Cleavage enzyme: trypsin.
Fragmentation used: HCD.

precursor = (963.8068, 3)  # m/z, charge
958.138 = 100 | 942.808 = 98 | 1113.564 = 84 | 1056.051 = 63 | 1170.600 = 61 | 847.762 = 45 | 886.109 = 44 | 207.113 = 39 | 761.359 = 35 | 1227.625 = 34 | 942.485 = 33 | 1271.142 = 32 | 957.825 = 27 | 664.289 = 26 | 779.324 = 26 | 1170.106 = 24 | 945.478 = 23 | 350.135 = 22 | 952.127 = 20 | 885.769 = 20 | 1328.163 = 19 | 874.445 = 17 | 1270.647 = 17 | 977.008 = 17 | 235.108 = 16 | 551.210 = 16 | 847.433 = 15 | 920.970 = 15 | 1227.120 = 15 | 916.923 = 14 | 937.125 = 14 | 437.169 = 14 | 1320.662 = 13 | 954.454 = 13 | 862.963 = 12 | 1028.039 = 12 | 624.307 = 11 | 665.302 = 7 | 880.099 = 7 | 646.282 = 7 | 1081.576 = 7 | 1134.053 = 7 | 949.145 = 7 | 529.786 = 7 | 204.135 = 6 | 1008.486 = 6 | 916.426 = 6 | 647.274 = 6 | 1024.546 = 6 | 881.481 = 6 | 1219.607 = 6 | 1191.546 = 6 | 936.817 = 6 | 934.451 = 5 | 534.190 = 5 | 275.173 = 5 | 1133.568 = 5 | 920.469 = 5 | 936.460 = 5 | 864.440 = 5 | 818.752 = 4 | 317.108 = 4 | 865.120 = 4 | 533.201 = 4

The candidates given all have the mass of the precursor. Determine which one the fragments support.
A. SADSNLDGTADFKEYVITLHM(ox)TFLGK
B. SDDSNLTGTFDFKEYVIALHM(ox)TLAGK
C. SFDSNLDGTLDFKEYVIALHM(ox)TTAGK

SFDSNLDGTLDFKEYVIALHM(ox)TTAGK (C). Matches among the b and y ions: 1 for A, 3 for B and 25 for C.

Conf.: very strong, 99%
Peak assignments: 204.14 = y2, 207.11 = a2, 235.11 = b2, 275.17 = y3, 317.11 = internal DSN, 350.14 = b3, 437.17 = b4, 529.79 = y10 2+, 533.20 = b5-H2O, 534.19 = b5-NH3, 551.21 = b5, 624.31 = y6, 646.28 = b6-H2O, 647.27 = b6-NH3, 664.29 = b6, 761.36 = y7, 779.32 = b7, 847.43 = y23 3+, 847.76 = y23 3+ isotope, 862.96 = y15 2+, 874.45 = y8, 881.48 = y9-CH4SO, 885.77 = y24 3+, 886.11 = y24 3+ isotope, 916.43 = b16 2+, 920.47 = y16 2+, 945.48 = y9, 958.14 = precursor-NH3 3+, 977.01 = y17 2+, 1008.49 = b18 2+, 1056.05 = y19 2+, 1113.56 = y20 2+, 1133.57 = b20 2+, 1170.11 = y21 2+, 1170.60 = y21 2+ isotope, 1227.12 = y22 2+, 1227.63 = y22 2+ isotope, 1270.65 = y23 2+, 1271.14 = y23 2+ isotope, 1328.16 = y24 2+